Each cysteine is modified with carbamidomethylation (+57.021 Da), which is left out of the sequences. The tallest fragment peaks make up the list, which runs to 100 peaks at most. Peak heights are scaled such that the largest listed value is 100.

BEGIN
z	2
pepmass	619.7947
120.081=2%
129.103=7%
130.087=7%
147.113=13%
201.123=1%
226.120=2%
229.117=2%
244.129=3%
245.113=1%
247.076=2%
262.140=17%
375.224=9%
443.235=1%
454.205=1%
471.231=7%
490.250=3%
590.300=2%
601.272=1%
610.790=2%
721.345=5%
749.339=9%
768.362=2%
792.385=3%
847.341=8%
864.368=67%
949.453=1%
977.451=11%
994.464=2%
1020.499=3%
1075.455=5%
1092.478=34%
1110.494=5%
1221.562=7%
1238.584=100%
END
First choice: RANEFMDLDK (confidence 99%)
Modified residues: none; Calculated mass: 1237.5761 Da; Precursor mass error: -1.0 ppm; Intensity explained: 93%; Cleavages seen: 5 of 9; Measured neutral mass: 1237.575 Da; Order not shown by the fragments: R1-E4, F5-M6
Annotated peaks:
- immonium F, 120.081
- y1-18, 129.103
- y1-17, 130.087
- y1, 147.113
- int. DL-28, 201.123
- int. DL, 229.117
- y2-18, 244.129
- y2-17, 245.113
- int. MD, 247.076
- y2, 262.140
- y3, 375.224
- a4, 443.235
- b4-17, 454.205
- b4, 471.231
- y4, 490.250
- b5-17, 601.272
- prec-18^2+, 610.790
- a6, 721.345
- b6, 749.339
- y6, 768.362
- b7-17, 847.341
- b7, 864.368
- a8, 949.453
- b8, 977.451
- b9-17, 1075.455
- b9, 1092.478
- prec, 1238.584

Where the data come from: Species in the dataset: Spodoptera frugiperda and Trichoplusia ni. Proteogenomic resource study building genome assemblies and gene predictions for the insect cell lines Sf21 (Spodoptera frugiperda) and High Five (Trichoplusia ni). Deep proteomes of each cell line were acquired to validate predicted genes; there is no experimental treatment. Sample conditions: strain: High Five; material: cells; extract: tryptic peptides, high pH reversed-phase prefractionated; method: MaxQuant Andromeda peak list, HCD FTMS. Protein cleavage by trypsin. Fragments with a clear isotope pattern were recalculated as singly charged ions.